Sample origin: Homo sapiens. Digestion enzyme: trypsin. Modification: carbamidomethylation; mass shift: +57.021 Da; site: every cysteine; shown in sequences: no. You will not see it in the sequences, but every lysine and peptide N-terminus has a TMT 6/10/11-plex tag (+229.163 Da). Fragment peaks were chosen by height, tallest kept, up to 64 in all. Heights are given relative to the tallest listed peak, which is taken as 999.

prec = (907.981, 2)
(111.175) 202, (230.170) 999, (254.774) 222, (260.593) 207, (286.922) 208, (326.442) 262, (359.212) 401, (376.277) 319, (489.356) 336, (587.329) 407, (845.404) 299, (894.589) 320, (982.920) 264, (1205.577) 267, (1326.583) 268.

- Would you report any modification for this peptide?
  Nope.

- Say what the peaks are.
  230.170 whole tag
587.329 b3+
359.212 b1+
489.356 y2+
376.277 y1+
845.404 b5+
1326.583 b9+

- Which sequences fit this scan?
    ELDEEHSQELK	0.99

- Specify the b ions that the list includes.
  b1, b3, b5 and b9.

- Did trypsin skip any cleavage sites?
  Count: 0.